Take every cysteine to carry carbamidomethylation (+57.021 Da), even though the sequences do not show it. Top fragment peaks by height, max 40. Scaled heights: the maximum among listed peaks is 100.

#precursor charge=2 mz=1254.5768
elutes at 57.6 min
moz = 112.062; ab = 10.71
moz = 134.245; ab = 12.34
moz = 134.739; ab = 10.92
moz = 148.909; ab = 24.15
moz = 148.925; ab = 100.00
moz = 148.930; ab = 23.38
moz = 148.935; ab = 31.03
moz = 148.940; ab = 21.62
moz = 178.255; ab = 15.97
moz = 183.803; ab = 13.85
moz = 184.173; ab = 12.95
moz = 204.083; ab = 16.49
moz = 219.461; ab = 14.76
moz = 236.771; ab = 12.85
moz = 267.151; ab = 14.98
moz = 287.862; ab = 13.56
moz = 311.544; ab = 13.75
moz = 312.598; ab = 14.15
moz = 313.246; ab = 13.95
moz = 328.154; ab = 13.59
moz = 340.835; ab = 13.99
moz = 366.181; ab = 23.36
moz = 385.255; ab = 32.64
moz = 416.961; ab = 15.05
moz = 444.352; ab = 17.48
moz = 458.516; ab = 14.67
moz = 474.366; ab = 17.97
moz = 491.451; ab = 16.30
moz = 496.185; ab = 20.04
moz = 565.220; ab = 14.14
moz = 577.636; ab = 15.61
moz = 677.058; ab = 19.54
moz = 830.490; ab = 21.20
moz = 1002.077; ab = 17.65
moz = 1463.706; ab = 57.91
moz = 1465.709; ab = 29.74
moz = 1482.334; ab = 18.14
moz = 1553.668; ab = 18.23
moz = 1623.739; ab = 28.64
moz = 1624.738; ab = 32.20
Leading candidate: FFAYDLQCPNCFDFNALPIR (90%)
PTMs: only the fixed ones | Molecular formula: C116H162N28O31S2 | Monoisotopic mass: 2507.1402 Da | Source protein: Lipoprotein (CTM62_05550, A0A2D3L6R8) | Position in protein: 122-141 | Neutral mass: 2507.139 Da | Order not shown by the fragments: F1-A3, Y4-Q7, P9-D13, F14-L17, P18-R20
Fragment assignments:
  385.255 y3
  830.490 y7
  1463.706 y12
  1623.739 y13
  366.181 b3
  267.151 a2
  1624.738 y13 M+1

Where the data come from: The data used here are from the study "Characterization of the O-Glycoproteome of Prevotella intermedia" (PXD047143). Organism(s): Prevotella intermedia ATCC 25611 = DSM 20706. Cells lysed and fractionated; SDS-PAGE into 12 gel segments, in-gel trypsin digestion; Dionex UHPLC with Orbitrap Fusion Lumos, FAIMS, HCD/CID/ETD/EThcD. Experimental condition: strain: ATCC 25611. enzyme=trypsin. For these measurements the instrument was Orbitrap Fusion Lumos.